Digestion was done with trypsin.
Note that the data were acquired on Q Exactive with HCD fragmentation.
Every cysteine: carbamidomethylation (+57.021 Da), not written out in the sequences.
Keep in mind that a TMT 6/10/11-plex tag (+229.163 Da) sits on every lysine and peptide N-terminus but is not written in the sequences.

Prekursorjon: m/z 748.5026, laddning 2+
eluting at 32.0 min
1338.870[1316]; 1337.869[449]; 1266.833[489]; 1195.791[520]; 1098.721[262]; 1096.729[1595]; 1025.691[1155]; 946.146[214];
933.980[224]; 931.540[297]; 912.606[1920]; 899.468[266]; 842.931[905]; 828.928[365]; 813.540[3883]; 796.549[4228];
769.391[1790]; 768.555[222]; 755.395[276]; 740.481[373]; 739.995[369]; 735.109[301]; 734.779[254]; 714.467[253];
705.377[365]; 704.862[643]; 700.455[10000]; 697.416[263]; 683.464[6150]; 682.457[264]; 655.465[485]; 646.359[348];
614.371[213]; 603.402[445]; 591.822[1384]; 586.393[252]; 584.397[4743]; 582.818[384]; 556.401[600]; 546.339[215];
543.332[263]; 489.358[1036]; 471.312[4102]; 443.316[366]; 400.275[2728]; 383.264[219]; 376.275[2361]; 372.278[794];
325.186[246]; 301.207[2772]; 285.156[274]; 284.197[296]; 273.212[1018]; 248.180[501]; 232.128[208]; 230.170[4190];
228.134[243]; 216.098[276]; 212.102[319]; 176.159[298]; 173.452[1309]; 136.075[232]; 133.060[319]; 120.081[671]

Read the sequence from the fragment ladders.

Precursor (2+) at m/z 748.5026: neutral mass 1494.991 Da.

The y series is read from the C-terminus and starts from water plus a proton (19.018):
y1 376.275: +357.257 = K(+229.16)
y2 489.358: +113.083 = L/I
y3 603.402: +114.044 = N
y4 700.455: +97.053 = P
y5 813.540: +113.085 = L/I
y6 912.606: +99.066 = V
y7 1025.691: +113.085 = L/I
y8 1096.729: +71.038 = A
y9 1195.791: +99.062 = V
Remainder from the last y ion to MH+: 300.21 = A with the terminal +229.16

b ladder as read from the N-terminus, with a proton (1.007) as the base:
b1 301.207: +300.200 = A with the terminal +229.16
b2 400.275: +99.068 = V
b3 471.312: +71.037 = A
b4 584.397: +113.085 = L/I
b5 683.464: +99.067 = V
b6 796.549: +113.085 = L/I

Match = AVALVLPNLK, mass (calc.) = 1494.990 Da. The mass differences alone cannot distinguish L from I.

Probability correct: 0.99
Fragment assignments: [(700.455, "y4"), (683.464, "b5"), (584.397, "b4"), (796.549, "b6"), (230.170, "whole tag"), (471.312, "b3"), (813.540, "y5"), (301.207, "b1"), (400.275, "b2"), (376.275, "y1"), (912.606, "y6"), (1096.729, "y8"), (1025.691, "y7"), (489.358, "y2"), (273.212, "a1"), (372.278, "a2"), (556.401, "a4"), (1195.791, "y9"), (655.465, "a5"), (603.402, "y3"), (739.995, "prec-NH3++"), (443.316, "a3"), (212.102, "int(PN)"), (284.197, "int(VAL)"), (325.186, "int(LPN)"), (228.134, "int(NL)"), (768.555, "a6"), (383.264, "int(VALV)")]